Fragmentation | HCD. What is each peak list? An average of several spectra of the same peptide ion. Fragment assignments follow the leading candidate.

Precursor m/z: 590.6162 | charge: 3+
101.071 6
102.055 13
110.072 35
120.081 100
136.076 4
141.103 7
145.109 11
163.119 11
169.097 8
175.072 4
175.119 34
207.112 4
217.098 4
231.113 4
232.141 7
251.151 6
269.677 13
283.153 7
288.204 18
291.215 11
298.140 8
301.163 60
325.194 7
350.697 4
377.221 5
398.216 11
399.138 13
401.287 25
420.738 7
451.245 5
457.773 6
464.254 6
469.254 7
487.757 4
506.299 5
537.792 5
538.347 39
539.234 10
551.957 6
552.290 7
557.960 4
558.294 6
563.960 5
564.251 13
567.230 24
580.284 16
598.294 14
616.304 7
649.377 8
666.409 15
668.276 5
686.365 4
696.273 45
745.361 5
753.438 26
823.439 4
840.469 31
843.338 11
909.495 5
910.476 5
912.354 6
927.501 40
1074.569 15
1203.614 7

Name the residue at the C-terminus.
Arginine, R.

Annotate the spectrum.
101.071	imm Q
102.055	imm E
110.072	imm H
120.081	imm F
141.103	int PA-CO
145.109	tag ion
169.097	int PA
175.072	int SS
175.119	y1
232.141	b1
251.151	int HL
269.677	y4++
288.204	y2
298.140	int PAE
301.163	b2-H3PO4
325.194	y5-NH3++
377.221	y6++
398.216	b3-H3PO4
399.138	b2
401.287	y3
420.738	y7++
464.254	y8++
469.254	b4-H3PO4
537.792	y9++
538.347	y4
539.234	a4
557.960	p-H3PO4+++
558.294	p-H3PO4+++ isotope
567.230	b4
598.294	b5-H3PO4
649.377	y5-NH3
666.409	y5
668.276	a5
696.273	b5
745.361	b6-H3PO4
753.438	y6
823.439	y7-NH3
840.469	y7
843.338	b6
909.495	y8-H2O
910.476	y8-NH3
912.354	b7-H2O
927.501	y8
1074.569	y9
1203.614	y10

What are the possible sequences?
[iTRAQ4plex]-SS[Phospho]PAEFSSSQHLLR
Match probability: 98%

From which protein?
GRB2-associated-binding protein 2 (Gab2, Q9Z1S8), residues 142 to 155.

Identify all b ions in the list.
b1, b2, b4, b5 and b6.

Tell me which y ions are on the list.
y1, y2, y3, y4, y5, y6, y7, y8, y9 and y10.

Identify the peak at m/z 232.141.
Ion b1 is the peak at m/z 232.141: the first residue (S), charge 1+.